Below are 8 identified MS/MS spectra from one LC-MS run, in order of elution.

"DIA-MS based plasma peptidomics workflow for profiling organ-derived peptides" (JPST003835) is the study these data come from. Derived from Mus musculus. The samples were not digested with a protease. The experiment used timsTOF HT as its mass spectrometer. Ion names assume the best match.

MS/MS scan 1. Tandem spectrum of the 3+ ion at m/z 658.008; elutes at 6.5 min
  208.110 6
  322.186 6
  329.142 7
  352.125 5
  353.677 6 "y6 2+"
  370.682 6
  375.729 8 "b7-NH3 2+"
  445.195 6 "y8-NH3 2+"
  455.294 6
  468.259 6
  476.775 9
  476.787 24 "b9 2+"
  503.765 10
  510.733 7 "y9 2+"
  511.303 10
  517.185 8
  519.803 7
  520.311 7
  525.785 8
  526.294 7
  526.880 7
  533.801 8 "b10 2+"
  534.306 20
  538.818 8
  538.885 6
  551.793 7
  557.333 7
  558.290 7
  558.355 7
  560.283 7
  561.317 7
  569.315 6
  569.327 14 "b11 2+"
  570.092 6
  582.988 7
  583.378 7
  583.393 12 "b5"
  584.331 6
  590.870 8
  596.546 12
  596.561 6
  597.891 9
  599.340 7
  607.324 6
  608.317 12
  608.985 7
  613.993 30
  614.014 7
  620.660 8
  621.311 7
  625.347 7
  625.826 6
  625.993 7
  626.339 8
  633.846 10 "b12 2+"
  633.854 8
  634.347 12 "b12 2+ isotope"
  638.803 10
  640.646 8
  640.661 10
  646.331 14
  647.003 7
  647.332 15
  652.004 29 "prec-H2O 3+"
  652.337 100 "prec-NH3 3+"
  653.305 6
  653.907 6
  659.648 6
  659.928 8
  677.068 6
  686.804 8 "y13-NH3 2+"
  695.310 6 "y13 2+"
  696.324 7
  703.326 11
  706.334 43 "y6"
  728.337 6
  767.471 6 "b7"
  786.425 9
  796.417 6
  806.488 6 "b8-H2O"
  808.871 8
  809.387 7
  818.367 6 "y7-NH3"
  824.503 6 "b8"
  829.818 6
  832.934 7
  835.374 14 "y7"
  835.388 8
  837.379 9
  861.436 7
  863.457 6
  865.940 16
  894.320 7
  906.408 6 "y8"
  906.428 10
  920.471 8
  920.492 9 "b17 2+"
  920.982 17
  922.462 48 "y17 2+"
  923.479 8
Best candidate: KNLKVPSGQNAETQKTDN 99%

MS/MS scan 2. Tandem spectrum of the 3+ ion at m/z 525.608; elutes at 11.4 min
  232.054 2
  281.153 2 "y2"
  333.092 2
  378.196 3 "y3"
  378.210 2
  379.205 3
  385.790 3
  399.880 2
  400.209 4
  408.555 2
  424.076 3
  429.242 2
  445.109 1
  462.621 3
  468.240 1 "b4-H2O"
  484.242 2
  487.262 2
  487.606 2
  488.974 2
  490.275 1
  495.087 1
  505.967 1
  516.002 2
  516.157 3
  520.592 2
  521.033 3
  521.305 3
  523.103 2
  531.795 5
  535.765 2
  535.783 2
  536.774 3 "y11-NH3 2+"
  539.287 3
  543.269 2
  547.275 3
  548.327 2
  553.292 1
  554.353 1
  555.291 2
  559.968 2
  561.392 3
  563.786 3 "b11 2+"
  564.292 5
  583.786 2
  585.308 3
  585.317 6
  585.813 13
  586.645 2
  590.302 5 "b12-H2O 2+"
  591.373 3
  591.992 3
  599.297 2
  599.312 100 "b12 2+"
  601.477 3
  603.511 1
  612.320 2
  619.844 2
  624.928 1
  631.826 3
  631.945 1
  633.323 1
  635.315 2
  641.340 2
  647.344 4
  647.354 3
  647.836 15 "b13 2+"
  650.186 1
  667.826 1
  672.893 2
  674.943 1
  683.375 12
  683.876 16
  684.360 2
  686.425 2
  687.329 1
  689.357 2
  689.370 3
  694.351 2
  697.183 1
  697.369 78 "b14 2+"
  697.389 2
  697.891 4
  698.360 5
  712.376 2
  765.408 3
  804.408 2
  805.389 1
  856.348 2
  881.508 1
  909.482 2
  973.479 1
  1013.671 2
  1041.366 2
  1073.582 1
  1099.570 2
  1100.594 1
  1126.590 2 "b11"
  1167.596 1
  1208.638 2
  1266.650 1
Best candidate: KGHYAERVGAGAPVY 90%

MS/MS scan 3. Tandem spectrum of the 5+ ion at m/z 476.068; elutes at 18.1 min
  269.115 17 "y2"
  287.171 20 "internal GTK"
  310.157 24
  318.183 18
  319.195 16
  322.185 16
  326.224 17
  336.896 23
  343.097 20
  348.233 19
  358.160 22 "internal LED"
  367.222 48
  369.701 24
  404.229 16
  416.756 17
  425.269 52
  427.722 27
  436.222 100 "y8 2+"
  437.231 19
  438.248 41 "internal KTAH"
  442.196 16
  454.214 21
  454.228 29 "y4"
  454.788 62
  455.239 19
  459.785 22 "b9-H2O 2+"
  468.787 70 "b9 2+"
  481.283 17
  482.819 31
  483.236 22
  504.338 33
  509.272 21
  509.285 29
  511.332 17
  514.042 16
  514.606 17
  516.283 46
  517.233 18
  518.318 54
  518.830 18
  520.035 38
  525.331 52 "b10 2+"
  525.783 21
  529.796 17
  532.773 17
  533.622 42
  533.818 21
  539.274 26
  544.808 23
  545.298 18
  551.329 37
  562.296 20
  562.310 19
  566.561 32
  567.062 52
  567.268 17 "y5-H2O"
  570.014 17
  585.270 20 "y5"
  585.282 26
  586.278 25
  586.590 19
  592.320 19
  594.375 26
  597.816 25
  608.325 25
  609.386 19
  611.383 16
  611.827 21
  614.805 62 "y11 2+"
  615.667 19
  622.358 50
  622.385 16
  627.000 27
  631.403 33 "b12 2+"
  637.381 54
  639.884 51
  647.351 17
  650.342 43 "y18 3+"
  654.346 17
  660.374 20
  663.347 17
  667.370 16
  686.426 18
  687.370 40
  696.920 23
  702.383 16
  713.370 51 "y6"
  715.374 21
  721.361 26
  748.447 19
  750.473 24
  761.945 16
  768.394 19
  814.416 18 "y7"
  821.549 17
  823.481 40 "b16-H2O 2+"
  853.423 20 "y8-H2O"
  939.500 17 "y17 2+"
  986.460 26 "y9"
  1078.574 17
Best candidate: LSVKAKTAHIVLEDGTKMKGYS 99%

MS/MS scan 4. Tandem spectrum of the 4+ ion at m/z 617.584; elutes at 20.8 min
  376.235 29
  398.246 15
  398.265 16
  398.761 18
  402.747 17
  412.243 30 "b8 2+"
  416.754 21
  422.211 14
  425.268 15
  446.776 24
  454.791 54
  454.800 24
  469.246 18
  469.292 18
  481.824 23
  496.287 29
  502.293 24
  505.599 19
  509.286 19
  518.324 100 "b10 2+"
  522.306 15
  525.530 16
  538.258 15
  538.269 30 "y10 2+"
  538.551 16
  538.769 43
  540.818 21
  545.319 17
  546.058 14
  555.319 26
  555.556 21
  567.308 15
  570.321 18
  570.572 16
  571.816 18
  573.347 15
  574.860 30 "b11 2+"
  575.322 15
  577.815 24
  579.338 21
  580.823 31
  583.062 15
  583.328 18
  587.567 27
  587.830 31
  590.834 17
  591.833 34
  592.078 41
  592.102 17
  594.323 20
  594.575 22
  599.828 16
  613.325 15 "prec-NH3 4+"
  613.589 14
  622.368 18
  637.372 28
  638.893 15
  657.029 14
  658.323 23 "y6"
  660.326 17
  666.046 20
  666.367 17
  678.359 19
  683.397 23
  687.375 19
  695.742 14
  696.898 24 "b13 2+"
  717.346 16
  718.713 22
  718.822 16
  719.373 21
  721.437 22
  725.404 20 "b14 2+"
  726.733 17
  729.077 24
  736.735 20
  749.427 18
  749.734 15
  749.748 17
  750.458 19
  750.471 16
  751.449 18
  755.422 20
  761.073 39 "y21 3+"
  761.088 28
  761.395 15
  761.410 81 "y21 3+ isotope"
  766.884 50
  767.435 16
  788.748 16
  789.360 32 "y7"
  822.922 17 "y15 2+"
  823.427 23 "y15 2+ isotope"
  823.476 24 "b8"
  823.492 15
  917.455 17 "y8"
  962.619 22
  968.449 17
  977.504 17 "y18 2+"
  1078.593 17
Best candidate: SVKAKTAHIVLEDGTKMKGYSFG 90%

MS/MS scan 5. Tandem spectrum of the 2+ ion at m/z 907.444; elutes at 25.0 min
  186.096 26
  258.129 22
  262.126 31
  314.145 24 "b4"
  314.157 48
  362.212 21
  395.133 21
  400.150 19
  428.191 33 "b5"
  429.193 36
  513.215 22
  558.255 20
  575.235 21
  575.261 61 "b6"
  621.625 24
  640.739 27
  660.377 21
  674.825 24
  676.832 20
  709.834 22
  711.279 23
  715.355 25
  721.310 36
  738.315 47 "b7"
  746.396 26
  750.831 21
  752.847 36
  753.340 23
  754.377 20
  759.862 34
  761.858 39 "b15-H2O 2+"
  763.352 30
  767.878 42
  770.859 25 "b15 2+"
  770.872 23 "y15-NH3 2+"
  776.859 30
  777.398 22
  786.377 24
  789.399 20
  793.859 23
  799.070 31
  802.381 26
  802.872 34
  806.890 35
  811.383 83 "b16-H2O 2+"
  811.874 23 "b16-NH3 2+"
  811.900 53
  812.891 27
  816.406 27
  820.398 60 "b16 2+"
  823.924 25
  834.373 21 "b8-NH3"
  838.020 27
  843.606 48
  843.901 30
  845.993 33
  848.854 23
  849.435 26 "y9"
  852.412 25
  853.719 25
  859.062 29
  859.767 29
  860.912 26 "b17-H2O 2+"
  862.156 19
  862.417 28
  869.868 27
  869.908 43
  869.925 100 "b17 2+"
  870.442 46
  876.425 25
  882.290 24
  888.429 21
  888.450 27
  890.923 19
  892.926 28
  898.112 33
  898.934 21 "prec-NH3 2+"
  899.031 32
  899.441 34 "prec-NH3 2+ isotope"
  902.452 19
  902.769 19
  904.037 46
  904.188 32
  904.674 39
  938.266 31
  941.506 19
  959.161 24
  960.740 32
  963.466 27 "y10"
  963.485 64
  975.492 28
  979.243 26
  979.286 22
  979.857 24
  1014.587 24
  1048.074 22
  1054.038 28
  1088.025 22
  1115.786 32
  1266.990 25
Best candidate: NAAGNFYINDKSTGSVVG 99%

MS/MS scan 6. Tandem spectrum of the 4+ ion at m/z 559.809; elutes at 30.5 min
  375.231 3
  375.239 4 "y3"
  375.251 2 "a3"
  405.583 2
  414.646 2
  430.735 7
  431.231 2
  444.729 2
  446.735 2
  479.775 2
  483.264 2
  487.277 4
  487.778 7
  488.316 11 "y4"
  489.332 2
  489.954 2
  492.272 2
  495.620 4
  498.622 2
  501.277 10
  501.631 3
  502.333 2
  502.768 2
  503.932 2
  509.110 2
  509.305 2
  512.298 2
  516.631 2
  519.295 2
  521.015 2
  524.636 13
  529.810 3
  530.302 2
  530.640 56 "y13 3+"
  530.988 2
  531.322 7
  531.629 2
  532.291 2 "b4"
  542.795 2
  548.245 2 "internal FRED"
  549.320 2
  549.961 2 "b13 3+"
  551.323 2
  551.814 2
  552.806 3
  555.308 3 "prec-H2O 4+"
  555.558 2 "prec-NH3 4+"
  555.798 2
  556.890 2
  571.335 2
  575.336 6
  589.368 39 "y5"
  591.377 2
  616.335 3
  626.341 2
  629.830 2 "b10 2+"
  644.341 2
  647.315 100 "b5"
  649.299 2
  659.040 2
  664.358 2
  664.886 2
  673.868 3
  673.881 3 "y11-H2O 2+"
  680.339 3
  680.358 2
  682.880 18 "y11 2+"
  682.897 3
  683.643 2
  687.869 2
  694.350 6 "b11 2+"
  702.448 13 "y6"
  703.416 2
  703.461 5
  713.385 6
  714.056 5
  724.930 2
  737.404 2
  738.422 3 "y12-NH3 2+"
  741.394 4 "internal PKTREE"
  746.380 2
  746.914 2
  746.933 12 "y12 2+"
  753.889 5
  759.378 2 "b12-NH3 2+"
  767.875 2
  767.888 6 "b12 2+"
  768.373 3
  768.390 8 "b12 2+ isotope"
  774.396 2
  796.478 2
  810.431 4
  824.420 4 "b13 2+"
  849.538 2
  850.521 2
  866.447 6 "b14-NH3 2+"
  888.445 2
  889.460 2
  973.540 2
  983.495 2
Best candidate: VFREDPKTREEFLTLIRS 99%

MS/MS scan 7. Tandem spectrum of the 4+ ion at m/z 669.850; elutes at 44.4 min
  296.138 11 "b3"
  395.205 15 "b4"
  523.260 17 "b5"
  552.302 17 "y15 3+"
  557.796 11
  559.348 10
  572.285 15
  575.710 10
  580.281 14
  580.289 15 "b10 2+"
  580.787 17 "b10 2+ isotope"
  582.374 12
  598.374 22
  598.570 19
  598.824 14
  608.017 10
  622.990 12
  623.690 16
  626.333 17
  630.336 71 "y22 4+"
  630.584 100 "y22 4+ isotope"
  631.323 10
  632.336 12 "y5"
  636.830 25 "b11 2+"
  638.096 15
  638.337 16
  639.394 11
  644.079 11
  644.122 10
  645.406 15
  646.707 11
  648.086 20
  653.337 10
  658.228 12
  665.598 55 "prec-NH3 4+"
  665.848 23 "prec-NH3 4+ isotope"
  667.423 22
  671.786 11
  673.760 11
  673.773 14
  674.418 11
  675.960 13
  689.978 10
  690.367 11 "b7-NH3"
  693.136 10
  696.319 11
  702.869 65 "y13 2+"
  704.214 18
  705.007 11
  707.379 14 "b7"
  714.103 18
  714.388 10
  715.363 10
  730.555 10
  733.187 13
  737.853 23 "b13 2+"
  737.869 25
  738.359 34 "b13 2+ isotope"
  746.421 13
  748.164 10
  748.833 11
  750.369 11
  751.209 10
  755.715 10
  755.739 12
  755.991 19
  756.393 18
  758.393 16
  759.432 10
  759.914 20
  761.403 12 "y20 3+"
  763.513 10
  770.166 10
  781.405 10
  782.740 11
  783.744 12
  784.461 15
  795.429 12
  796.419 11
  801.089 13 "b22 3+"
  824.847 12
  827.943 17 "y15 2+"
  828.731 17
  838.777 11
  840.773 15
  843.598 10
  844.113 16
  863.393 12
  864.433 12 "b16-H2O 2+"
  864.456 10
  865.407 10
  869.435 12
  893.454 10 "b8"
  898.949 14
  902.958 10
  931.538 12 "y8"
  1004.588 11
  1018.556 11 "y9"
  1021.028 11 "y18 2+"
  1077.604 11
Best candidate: SAHVQLAWEHISDLASSVLRAEKE 99%

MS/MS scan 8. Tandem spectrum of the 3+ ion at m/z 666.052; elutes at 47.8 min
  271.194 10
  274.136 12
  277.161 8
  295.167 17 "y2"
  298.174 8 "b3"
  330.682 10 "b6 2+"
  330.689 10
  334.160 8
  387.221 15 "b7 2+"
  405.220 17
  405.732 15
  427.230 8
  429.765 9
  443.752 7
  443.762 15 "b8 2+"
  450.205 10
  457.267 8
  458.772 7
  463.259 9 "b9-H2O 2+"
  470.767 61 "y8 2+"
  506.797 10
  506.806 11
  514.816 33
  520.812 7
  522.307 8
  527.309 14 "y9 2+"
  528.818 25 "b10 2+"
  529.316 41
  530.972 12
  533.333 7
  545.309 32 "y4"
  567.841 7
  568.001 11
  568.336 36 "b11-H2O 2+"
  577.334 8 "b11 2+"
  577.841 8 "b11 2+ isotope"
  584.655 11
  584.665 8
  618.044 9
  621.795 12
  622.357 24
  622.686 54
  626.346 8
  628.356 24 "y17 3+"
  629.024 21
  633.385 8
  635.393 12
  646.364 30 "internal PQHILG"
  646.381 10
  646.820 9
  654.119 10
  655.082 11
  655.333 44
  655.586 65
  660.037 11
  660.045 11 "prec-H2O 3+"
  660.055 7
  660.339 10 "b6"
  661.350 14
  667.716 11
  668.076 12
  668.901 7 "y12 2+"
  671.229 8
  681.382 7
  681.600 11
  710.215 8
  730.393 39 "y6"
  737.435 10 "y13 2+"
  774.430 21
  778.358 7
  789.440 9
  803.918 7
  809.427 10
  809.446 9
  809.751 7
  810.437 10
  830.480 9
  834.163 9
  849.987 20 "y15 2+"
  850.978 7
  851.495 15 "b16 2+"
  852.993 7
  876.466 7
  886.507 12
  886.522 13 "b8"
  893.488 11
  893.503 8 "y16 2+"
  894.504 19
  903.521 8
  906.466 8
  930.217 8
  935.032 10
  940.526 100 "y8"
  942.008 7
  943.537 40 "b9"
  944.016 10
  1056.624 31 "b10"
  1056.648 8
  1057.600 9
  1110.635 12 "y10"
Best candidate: LPSPQHILGLPIGQHIYL 99%